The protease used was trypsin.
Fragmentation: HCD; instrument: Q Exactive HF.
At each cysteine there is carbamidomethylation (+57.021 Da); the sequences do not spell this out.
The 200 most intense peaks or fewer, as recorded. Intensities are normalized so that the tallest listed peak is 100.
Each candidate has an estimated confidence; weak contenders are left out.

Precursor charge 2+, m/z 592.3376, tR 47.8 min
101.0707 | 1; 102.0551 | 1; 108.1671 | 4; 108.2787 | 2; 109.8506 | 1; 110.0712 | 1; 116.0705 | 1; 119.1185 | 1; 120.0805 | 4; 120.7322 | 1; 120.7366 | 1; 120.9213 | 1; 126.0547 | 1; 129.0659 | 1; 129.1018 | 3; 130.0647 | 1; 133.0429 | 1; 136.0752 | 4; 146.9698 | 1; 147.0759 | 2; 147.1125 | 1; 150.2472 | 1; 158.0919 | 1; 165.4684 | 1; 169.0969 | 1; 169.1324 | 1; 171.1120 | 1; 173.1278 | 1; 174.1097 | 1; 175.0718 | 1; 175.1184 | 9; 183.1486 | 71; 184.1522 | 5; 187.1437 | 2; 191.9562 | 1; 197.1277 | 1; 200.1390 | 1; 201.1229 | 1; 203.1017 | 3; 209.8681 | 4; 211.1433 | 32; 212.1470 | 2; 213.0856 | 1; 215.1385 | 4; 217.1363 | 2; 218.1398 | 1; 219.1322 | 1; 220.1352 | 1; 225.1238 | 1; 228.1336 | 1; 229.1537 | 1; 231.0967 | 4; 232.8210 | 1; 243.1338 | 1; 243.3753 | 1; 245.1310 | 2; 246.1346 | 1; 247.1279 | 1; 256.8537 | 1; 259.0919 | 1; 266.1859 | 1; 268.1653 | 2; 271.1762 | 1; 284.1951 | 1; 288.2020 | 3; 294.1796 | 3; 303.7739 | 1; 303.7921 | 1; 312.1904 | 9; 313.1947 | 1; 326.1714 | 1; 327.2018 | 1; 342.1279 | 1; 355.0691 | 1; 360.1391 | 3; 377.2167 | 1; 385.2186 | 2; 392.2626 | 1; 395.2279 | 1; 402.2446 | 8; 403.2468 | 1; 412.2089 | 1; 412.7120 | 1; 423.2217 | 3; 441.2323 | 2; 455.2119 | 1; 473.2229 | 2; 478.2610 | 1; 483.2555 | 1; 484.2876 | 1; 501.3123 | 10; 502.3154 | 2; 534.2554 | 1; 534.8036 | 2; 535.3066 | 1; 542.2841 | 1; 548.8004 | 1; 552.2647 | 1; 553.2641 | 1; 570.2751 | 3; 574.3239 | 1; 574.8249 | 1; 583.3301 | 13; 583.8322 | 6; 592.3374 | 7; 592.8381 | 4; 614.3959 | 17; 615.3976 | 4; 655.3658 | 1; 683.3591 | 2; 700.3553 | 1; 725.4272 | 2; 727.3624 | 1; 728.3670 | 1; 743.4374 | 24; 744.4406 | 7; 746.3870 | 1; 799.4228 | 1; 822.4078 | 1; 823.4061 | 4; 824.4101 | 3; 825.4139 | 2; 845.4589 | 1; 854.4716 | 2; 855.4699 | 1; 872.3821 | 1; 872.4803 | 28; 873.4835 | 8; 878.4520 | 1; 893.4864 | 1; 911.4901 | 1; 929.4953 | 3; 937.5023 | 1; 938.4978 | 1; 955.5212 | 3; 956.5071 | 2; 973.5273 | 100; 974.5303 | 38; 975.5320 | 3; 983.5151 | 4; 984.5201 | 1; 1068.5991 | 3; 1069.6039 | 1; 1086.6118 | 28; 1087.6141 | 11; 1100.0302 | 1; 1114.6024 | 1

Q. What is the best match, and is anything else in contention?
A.
* PLTEELVNIR: 99%

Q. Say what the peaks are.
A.
Imm-E: 102.0551
y1-NH3: 158.0919
y1: 175.1184
a2: 183.1486
a2 13C: 184.1522
int. LT-CO: 187.1437
int. LT-H2O: 197.1277
int. NI-CO: 200.1390
int. TE-CO: 203.1017
b2: 211.1433
b2 13C: 212.1470
int. TE-H2O: 213.0856
int. LT: 215.1385
int. EL-H2O: 225.1238
int. NI: 228.1336
int. TE: 231.0967
int. EL: 243.1338
int. EE: 259.0919
y2-NH3: 271.1762
a3: 284.1951
y2: 288.2020
b3-H2O: 294.1796
b3: 312.1904
b3 13C: 313.1947
int. LVN: 327.2018
int. TEE-H2O: 342.1279
int. TEE: 360.1391
y3-NH3: 385.2186
y3: 402.2446
y3 13C: 403.2468
b4-H2O: 423.2217
b4: 441.2323
int. LTEE: 473.2229
y8-H2O++: 478.2610
y4-NH3: 484.2876
y4: 501.3123
y4 13C: 502.3154
y9-H2O++: 534.8036
y9-H2O++ 13C: 535.3066
a5: 542.2841
b5-H2O: 552.2647
b5-H2O 13C: 553.2641
b5: 570.2751
p-H2O++: 583.3301
p-H2O++ 13C: 583.8322
p++: 592.3374
p++ 13C: 592.8381
y5: 614.3959
y5 13C: 615.3976
a6: 655.3658
b6: 683.3591
y6-H2O: 725.4272
y6: 743.4374
y6 13C: 744.4406
y7-H2O: 854.4716
y7-H2O 13C: 855.4699
y7: 872.4803
y7 13C: 873.4835
b8-H2O: 878.4520
y8-H2O: 955.5212
y8-NH3: 956.5071
y8: 973.5273
y8 13C: 974.5303
y8 13C2: 975.5320
y9-H2O: 1068.5991
y9-H2O 13C: 1069.6039
y9: 1086.6118
y9 13C: 1087.6141

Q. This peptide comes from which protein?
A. Uncharacterized protein LOC116308307 (LOC116308307, A0A6P8J3G8, Actinia tenebrosa), residues 56 to 65; the same sequence is also encoded elsewhere (other genes: 1).